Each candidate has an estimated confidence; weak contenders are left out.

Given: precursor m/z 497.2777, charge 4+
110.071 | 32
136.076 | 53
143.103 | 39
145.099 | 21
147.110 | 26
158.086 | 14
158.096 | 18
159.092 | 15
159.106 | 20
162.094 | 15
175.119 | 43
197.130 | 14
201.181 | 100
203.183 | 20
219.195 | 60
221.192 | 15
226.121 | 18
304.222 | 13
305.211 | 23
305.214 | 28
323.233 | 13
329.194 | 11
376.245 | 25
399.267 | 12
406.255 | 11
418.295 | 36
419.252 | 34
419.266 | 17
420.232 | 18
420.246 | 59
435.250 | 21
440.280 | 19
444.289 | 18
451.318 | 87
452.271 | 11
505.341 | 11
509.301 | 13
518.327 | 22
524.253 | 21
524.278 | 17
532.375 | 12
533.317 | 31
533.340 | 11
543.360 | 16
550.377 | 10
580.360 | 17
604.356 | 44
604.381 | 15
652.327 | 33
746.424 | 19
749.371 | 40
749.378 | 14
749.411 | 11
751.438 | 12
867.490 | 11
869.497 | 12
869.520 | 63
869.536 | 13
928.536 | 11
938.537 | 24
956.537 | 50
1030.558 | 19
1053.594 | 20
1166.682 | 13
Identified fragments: 175.119 y1 +R, 524.253 y3 +WY, 652.327 y4 +Q, 749.371 y5 +P, 1030.558 y8 +PLA, 869.520 b5, 956.537 b6 +S, 1053.594 b7 +P, 1166.682 b8 +L, 543.360 b2-NH3, 938.537 b6-H2O, 136.076 Imm-Y, 159.092 Imm-W, 305.211 intact tag
Possible identities:
1. (itraq8)-RVPPDSPLAPQWYR, probability 99%
Modifications: an iTRAQ 8-plex tag on the N-terminus | Calculated mass: 1985.0790 Da | Mass error: +1.4 ppm | Backbone bonds with an ion: 8 of 13 | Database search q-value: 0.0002 | Precursor neutral mass: 1985.082 Da | Residues whose order the peaks leave open: R1-D5, W12-Y13

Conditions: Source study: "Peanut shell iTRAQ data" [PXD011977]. Sample species: Arachis hypogaea. Sample conditions: run type: fraction series; material: shell; extract: high-pH reversed-phase peptide fraction; itraq channels: mixed treatment conditions. The enzyme used for digestion was trypsin. The experiment used TripleTOF 5600 as its mass spectrometer.